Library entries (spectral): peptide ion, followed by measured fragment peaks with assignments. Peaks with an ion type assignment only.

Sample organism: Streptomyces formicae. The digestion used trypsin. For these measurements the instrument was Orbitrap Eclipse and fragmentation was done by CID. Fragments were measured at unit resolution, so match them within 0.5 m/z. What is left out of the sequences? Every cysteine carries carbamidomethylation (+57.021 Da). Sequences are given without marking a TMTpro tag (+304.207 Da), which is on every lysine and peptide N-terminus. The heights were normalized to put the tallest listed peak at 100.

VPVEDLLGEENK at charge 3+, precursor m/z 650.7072
404.30 (24) <b1>
451.28 (46) <y1>
479.36 (100) <b6++>
497.36 (10) <y6++>
535.81 (85) <b7++>
548.30 (7) <y2-NH3>
564.37 (48) <b8++>
565.37 (62) <y2>
600.44 (11) <b3>
601.50 (5) <b3 iso1>
628.84 (28) <b9++>
693.44 (19) <b10++>
694.39 (32) <y3>
695.29 (7) <y3 iso1>
806.39 (4) <y4-NH3>
823.52 (10) <y4>
824.48 (5) <y4 iso1>
844.51 (29) <b5>
845.44 (10) <b5 iso1>
862.41 (8) <y5-H2O>
863.49 (16) <y5-NH3>
880.43 (30) <y5>
881.46 (11) <y5 iso1>
957.56 (22) <b6>
958.54 (10) <b6 iso1>
1070.64 (28) <b7>
1071.62 (13) <b7 iso1>
1127.61 (8) <b8>
Estimated probability: 0.99

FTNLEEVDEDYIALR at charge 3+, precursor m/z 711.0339
288.15 (36) <y2>
359.16 (41) <y3>
472.34 (25) <y4>
519.79 (45) <b6++>
547.26 (8) <y9++>
569.27 (36) <b7++>
612.01 (7) <y10++>
626.77 (12) <b8++>
635.46 (13) <y5>
667.33 (31) <b3>
668.34 (8) <b3 iso1>
676.48 (24) <y11++>
691.84 (7) <b9++>
749.30 (15) <b10++>
830.86 (44) <b11++>
879.43 (27) <y7>
880.41 (14) <y7 iso1>
887.40 (96) <b12++>
909.54 (19) <b5>
910.53 (12) <b5 iso1>
922.91 (100) <b13++>
979.45 (54) <b14++>
994.52 (43) <y8>
1038.49 (24) <b6>
1039.50 (11) <b6 iso1>
1093.53 (10) <y9>
1222.62 (7) <y10>
Estimated probability: 0.99

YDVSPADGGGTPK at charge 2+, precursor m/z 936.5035
451.36 (7) <y1>
548.32 (61) <y2>
583.39 (40) <b2>
649.36 (5) <y3>
682.34 (22) <b3>
706.33 (5) <y4>
741.36 (5) <a4>
763.41 (5) <y5>
769.41 (35) <b4>
802.49 (11) <y6-H2O>
820.49 (88) <y6>
821.40 (9) <y6 iso1>
909.51 (13) <a6>
927.48 (19) <prec-H2O++>
1052.55 (100) <b7>
1053.49 (9) <b7 iso1>
1085.57 (5) <y9-H2O>
1103.63 (49) <y9>
1104.54 (6) <y9 iso1>
1166.58 (5) <b9>
1190.66 (30) <y10>
1271.64 (6) <y11-H2O>
1289.77 (25) <y11>
1306.59 (16) <b11-H2O>
1324.61 (52) <b11>
1325.57 (5) <b11 iso1>
1404.75 (8) <y12>
1405.63 (4) <y12 iso1>
Estimated probability: 0.99

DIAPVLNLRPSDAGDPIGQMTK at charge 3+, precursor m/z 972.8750
420.28 (12) <b1>
451.28 (10) <y1>
533.40 (4) <b2>
604.38 (8) <b3>
739.43 (13) <y18+++>
798.46 (24) <b12++>
851.47 (19) <y5-NH3>
868.44 (9) <y5>
869.57 (4) <y5 iso1>
920.46 (100) <b15++>
1025.06 (4) <b17++>
1078.64 (74) <y7>
1079.63 (47) <y7 iso1>
1157.56 (10) <y19++>
1176.59 (3) <y8-NH3>
1193.08 (11) <y20++>
1193.68 (7) <y8>
1249.67 (19) <y21++>
1321.69 (14) <y10>
1838.92 (5) <b15>
Estimated probability: 0.99

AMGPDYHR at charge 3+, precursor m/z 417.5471
136.02 (8) <imm. Y>
175.05 (21) <y1>
238.17 (33) <y3++>
312.09 (17) <y2>
344.07 (100) <y5++>
372.68 (79) <y6++>
376.22 (64) <b1>
377.29 (8) <b1 iso1>
411.50 (81) <prec-H2O+++>
438.14 (9) <y7++>
475.17 (21) <y3>
507.27 (49) <b2>
508.34 (10) <b2 iso1>
538.73 (18) <b7++>
564.31 (83) <b3>
565.23 (15) <b3 iso1>
590.26 (24) <y4>
687.26 (20) <y5>
744.25 (17) <y6>
776.43 (14) <b5>
Estimated probability: 0.99